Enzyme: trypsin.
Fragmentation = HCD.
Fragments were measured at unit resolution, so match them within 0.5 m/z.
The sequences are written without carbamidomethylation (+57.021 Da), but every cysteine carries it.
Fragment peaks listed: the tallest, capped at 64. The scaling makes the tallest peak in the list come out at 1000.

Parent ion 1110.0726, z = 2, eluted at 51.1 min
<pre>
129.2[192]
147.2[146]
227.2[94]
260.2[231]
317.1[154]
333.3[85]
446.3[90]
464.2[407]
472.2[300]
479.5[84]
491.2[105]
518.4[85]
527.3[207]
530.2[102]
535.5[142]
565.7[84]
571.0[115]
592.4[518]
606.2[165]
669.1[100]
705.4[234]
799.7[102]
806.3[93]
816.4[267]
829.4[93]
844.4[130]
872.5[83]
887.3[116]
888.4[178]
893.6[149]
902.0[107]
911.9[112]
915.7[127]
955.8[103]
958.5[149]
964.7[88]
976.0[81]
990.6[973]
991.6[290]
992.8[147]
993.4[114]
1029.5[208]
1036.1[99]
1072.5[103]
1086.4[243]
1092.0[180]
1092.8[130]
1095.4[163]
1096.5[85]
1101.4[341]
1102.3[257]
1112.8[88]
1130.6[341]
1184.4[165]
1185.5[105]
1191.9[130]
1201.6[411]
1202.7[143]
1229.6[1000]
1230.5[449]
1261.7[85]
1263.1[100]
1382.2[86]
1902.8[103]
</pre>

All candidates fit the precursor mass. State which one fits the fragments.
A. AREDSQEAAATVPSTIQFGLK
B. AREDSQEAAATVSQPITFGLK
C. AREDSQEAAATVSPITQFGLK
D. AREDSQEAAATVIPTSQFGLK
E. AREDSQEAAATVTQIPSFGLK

(A)
Matching the b and y ions to the spectrum gives 19 for A, 15 for B, 17 for C, 16 for D and 15 for E.

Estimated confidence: confident
Marked peaks: b12 = 1229.6 | y9 = 990.6 | y5 = 592.4 | b12 13C = 1230.5 | a12 = 1201.6 | y4 = 464.2 | b11 = 1130.6 | p-H2O(2+) = 1101.4 | b4 = 472.2 | y9 13C = 991.6 | b7 = 816.4 | y6 = 705.4 | y2 = 260.2 | b10 = 1029.5 | y1-H2O = 129.2 | y3 = 317.1 | y8 = 893.6 | b9 = 958.5 | y1 = 147.2 | b8 = 887.3 | y10-NH3 = 1072.5 | b18 = 1902.8 | y4-H2O = 446.3 | y12 = 1261.7 | b11(2+) = 565.7